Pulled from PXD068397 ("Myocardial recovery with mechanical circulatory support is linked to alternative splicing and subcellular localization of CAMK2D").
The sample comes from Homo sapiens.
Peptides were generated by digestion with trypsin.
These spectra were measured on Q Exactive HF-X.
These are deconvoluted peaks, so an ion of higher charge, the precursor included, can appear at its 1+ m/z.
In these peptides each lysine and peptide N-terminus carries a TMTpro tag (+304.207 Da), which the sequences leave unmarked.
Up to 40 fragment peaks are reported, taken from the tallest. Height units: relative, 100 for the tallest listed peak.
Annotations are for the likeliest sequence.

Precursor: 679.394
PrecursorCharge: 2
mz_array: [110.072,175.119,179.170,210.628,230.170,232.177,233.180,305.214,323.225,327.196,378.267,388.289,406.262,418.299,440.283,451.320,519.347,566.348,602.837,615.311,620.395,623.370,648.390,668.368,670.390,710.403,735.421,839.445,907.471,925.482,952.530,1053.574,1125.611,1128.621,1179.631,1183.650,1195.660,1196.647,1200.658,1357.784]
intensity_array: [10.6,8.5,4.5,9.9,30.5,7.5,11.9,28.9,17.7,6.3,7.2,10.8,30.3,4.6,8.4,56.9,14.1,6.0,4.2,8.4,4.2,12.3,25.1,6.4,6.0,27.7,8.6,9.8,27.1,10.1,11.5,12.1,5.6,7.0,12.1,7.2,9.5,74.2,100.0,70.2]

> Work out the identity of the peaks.
1357.784	precursor
451.320	y1
406.262	b1
305.214	intact tag
710.403	y4
907.471	b6
648.390	b3
519.347	b2
623.370	y3
952.530	y6
839.445	y5
735.421	b4
378.267	a1
566.348	y2
670.390	precursor-H2O++
620.395	a3

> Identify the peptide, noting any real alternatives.
TLESGDK (0.99)